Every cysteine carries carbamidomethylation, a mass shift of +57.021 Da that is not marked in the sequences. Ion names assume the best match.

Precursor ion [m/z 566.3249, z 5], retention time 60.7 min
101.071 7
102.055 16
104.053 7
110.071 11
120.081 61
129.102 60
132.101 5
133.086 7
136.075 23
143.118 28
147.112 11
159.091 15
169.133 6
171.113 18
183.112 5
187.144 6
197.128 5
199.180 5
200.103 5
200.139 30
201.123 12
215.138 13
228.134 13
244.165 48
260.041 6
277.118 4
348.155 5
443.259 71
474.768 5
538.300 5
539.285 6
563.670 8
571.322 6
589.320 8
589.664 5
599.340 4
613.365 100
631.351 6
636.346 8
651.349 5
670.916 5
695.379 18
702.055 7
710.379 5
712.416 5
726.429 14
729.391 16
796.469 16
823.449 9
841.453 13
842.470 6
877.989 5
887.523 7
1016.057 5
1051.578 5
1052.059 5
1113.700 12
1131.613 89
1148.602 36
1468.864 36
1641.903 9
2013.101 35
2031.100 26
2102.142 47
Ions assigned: 147.112 y1 +K, 244.165 y2 +P, 443.259 y4 +AQ, 613.365 y6 +GI, 599.340 b5, 712.416 b6 +I, 841.453 b7 +E, 1641.903 b14, 2031.100 b17 +LFE, 1016.057 b17^2+, 2102.142 b18 +A, 1051.578 b18^2+, 129.102 y1-H2O, 823.449 b7-H2O, 2013.101 b17-H2O, 102.055 a1, 215.138 a2, 143.118 internal-LG-CO, 169.133 internal-PV-CO, 171.113 internal-LG, 197.128 internal-PV, 200.103 internal-AQ, 277.118 internal-FE, 348.155 internal-FEA, 101.071 imm Q, 110.071 imm H, 120.081 imm F
Match: EIKEVIELPVKHPELFEALGIAQPK, 90%
Formula: C132H215N31O37; Intensity explained: 57%; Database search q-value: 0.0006; Source protein: 26S proteasome regulatory subunit 8 (Psmc5, P62196); Residues: 160-184; Measured neutral mass: 2826.588 Da

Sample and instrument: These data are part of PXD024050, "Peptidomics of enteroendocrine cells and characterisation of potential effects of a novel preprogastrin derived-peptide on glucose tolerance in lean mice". The sample material stems from Mus musculus. The proteins had been digested by trypsin. Spectrometer: Q Exactive.